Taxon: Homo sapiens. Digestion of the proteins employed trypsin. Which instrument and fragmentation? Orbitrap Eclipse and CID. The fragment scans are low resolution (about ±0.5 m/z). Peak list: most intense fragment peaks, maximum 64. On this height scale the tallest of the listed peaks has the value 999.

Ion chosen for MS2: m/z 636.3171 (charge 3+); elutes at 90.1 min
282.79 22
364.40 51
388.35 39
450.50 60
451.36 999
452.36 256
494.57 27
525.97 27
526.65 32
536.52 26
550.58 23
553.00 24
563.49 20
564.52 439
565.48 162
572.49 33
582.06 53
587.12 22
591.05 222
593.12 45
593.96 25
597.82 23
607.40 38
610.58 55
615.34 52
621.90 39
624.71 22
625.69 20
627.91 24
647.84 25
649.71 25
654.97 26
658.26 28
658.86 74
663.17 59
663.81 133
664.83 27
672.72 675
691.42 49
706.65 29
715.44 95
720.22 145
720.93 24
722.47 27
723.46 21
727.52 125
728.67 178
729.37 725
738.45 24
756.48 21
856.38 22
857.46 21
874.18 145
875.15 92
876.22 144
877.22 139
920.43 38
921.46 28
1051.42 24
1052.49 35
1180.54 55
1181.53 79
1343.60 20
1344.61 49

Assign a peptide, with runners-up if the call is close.
GMLREDSMMEYLK[TMTpro] (99%)

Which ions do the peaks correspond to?
451.36 y1 | 672.72 b11(2+) | 564.52 y2 | 452.36 y1 isotope | 591.05 b10(2+) | 728.67 b12(2+) | 565.48 y2 isotope | 720.22 b12-H2O(2+) or b12-NH3(2+) | 727.52 y3 | 1180.54 b10 | 920.43 b8 | 921.46 b8 isotope | 1051.42 b9 | 1343.60 b11

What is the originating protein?
Radixin (RDX, P35241), residues 181 to 193.

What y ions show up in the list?
y1, y2 and y3.

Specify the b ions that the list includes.
b8, b9, b10, b11 and b12.